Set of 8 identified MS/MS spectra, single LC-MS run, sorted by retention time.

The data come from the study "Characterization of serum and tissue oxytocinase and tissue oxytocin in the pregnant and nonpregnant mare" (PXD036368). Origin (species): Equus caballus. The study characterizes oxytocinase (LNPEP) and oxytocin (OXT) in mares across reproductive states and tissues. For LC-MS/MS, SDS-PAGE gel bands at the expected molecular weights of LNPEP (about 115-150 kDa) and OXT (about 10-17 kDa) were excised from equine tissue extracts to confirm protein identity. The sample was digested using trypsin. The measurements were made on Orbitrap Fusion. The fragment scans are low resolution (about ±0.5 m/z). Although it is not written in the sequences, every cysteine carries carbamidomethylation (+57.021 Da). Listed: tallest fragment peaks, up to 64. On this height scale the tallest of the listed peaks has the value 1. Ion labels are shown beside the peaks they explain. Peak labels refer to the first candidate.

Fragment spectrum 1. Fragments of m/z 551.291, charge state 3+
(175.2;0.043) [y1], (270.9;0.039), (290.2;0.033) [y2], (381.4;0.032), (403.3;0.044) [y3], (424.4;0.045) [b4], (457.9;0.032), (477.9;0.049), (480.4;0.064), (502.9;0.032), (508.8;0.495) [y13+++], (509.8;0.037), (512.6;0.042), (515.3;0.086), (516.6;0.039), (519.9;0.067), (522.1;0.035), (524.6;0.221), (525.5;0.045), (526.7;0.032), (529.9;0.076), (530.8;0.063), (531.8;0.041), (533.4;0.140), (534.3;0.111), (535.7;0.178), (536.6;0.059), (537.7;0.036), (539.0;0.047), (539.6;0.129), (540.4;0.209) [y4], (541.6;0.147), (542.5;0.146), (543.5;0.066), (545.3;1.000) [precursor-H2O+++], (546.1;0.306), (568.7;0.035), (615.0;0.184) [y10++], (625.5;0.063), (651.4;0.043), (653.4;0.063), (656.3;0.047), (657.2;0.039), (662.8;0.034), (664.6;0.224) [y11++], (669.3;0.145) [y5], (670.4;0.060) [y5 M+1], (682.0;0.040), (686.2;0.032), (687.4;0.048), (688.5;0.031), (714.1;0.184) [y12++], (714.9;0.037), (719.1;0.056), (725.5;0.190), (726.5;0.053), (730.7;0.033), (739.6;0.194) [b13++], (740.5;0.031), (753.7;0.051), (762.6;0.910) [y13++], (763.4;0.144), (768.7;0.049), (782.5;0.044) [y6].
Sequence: KPVVGQCTIEHLDR - 99%

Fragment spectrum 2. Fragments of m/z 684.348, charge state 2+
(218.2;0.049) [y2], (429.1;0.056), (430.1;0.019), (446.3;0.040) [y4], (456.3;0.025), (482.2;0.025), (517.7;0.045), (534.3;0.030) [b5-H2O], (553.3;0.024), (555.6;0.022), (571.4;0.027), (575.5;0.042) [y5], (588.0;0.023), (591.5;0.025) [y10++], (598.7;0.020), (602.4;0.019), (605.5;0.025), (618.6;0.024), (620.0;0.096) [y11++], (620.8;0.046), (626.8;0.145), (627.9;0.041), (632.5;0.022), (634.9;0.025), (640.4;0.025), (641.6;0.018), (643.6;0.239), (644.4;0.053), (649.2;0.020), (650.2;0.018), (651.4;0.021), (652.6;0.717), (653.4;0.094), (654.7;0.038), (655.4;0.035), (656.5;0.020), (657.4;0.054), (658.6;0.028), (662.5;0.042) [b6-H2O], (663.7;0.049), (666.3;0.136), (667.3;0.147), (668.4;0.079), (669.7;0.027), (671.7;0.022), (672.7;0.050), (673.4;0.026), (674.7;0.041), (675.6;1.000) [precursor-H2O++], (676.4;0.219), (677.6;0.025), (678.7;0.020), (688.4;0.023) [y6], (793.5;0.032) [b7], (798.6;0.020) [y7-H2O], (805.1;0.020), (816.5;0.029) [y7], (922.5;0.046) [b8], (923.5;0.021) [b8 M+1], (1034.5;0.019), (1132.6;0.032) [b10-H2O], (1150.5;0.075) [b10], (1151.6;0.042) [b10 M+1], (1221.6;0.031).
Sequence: EGFAM(+15.99)KLEVEAK - 99%

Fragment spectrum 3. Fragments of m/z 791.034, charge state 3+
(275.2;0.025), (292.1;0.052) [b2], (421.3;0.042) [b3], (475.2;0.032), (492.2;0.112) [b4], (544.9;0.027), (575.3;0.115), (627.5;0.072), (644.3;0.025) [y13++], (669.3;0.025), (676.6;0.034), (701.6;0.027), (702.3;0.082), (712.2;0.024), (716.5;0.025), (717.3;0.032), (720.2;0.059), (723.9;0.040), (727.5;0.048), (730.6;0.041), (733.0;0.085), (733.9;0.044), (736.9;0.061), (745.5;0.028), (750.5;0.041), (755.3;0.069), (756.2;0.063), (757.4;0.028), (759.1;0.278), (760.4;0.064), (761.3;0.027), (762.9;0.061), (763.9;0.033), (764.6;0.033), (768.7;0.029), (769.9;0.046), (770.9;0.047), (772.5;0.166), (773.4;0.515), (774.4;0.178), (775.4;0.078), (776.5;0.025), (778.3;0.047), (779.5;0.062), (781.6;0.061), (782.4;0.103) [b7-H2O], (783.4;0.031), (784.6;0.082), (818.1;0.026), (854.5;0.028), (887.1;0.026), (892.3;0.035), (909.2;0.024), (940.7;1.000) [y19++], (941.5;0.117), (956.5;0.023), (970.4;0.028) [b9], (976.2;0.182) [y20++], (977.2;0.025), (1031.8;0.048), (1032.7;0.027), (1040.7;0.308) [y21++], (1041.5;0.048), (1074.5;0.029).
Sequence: YQEAPPNVANNAGPHAASCFGAK - 90%

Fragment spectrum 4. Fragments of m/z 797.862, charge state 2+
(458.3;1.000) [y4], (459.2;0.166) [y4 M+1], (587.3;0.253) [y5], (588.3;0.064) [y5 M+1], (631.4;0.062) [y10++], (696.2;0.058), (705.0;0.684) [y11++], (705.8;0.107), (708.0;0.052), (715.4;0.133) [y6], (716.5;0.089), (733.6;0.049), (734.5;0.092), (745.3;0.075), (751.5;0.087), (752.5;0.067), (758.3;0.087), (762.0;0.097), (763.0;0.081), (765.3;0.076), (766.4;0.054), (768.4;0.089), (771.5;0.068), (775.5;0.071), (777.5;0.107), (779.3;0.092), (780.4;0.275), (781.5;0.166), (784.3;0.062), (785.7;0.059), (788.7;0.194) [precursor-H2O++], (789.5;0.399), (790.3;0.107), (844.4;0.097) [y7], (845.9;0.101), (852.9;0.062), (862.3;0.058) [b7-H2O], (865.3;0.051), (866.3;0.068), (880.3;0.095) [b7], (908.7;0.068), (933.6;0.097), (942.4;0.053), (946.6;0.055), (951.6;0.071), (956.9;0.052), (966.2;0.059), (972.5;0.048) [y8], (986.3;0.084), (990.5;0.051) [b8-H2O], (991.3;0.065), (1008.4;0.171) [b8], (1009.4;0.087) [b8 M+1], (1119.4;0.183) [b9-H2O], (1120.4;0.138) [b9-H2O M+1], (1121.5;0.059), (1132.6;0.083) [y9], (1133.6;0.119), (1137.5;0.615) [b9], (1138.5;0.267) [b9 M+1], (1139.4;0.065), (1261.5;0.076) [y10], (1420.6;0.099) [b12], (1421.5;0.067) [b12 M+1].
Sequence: SVFECQEQEPSVR - 99%

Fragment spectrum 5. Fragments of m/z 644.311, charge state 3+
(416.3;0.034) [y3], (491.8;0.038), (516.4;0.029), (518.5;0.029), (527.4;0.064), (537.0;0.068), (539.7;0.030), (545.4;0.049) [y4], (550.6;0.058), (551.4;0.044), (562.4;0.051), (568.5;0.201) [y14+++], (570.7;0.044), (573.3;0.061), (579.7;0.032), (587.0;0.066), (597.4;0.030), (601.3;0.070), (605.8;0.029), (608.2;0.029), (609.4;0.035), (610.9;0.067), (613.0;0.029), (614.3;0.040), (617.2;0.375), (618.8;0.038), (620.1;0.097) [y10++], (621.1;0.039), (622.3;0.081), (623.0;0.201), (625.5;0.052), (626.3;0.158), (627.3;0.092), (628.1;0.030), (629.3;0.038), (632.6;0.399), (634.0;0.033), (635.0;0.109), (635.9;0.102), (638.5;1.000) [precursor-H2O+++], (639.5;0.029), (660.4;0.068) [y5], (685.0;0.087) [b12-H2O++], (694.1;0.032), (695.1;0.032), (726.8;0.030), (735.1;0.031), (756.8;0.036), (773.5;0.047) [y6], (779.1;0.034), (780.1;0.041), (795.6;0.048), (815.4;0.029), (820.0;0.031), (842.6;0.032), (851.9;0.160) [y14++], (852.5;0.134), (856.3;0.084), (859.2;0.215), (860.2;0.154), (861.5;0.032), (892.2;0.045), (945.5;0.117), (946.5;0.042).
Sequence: EVSM(+15.99)DDHKLSLDELQR - 99%

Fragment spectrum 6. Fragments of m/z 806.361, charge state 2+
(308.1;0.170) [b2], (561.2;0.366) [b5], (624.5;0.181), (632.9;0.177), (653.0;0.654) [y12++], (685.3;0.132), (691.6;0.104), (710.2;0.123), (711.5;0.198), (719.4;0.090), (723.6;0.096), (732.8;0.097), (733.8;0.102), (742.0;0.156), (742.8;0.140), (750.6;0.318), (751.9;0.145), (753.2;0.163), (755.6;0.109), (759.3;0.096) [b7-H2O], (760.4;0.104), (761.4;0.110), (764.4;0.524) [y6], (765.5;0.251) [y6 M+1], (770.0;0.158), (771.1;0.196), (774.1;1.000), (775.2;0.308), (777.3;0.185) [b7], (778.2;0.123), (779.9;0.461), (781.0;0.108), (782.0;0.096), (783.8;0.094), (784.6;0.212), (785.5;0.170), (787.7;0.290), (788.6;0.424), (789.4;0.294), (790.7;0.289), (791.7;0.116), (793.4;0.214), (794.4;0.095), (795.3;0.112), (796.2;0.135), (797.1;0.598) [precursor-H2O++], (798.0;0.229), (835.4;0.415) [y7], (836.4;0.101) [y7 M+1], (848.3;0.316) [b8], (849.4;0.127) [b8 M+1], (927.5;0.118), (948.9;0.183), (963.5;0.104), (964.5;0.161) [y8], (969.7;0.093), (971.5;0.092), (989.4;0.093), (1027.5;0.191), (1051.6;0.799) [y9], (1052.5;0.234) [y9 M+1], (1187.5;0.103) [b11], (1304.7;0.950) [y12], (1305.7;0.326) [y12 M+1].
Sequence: M(+15.99)CPGVSEAPELYSR - 99%

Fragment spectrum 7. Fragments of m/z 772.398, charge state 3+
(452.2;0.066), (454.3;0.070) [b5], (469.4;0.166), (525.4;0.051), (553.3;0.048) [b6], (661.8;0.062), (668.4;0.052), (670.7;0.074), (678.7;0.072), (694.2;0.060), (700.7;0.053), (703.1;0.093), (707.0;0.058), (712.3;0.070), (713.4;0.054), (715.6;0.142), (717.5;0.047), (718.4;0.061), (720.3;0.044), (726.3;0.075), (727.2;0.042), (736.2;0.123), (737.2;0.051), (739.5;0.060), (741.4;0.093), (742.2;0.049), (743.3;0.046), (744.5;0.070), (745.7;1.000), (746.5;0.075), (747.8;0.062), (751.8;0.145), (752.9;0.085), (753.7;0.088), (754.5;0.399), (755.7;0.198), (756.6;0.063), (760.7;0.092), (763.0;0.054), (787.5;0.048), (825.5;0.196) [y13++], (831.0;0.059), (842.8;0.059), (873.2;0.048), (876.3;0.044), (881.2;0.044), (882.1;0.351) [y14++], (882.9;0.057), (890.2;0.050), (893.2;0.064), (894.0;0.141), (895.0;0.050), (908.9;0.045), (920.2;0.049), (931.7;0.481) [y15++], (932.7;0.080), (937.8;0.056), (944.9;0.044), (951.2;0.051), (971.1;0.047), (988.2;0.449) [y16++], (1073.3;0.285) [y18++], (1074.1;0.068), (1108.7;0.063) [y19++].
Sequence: VAGLLVLNYSDDYHHWLATK - 90%

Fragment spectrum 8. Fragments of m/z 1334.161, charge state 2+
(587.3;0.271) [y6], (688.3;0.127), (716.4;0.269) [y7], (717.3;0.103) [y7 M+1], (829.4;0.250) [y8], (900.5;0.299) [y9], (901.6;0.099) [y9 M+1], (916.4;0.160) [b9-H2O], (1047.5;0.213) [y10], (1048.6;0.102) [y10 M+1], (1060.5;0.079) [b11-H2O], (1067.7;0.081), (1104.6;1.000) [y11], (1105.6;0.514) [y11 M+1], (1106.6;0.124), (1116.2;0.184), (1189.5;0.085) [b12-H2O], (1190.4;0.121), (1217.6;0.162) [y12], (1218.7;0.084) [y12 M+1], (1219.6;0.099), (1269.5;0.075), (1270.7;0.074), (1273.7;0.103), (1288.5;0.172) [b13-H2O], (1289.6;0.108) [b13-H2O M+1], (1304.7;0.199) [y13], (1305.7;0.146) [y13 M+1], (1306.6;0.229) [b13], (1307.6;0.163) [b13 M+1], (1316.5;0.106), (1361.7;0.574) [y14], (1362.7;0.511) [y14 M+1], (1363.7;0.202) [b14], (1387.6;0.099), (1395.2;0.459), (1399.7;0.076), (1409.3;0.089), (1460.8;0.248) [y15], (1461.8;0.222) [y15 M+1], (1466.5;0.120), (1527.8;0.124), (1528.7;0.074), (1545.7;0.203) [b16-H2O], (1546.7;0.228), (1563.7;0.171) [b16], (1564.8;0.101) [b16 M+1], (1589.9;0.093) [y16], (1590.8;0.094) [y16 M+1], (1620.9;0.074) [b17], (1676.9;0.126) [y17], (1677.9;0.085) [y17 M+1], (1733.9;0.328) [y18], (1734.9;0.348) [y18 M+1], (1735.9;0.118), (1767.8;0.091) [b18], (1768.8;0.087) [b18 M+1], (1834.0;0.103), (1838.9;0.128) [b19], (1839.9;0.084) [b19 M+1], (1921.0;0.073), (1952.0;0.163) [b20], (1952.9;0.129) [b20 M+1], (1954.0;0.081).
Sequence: SADFVVESVGSEVGSLGFAIEGPSQAK - 99%